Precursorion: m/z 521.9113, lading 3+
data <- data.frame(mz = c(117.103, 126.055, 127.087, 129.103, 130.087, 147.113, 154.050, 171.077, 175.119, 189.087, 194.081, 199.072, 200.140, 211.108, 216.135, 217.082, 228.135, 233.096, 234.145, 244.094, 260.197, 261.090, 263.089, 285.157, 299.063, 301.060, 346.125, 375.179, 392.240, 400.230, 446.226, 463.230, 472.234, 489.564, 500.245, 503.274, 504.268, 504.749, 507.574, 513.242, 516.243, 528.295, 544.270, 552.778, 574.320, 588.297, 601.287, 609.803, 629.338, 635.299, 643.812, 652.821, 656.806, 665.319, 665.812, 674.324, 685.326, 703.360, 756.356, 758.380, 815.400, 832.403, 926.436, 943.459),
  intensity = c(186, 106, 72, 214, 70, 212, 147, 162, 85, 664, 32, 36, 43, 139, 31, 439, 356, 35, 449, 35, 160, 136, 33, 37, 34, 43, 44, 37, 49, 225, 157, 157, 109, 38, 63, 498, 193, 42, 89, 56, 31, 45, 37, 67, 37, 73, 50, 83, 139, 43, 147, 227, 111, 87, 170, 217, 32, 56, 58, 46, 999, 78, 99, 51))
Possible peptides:
  SEENTK(+43.01)EEKPDSK [0.95]
Calculated monoisotopic mass: 1562.7060 Da | Error: +3.9 ppm | Bond coverage: 9 of 12
Assigned peaks: y1-H2O+ (129.103); y1-NH3+ (130.087); y1+ (147.113); a2+ (189.087); b2-H2O+ (199.072); y2-H2O+ (216.135); b2+ (217.082); y2+ (234.145); b3+ (346.125); y4+ (446.226); int ENTK(+43.01) (516.243); y9-NH3++ (544.270); y9++ (552.778); y5+ (574.320); y10-NH3++ (601.287); y10++ (609.803); y11-H2O++ (665.319); y11-NH3++ (665.812); y11++ (674.324); y6+ (703.360); y7+ (832.403)

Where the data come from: The biological source of the sample is Homo sapiens. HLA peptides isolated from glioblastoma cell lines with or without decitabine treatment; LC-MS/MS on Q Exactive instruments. Sample conditions: material: glioblastoma cell line cells. Note that fragmentation was by HCD.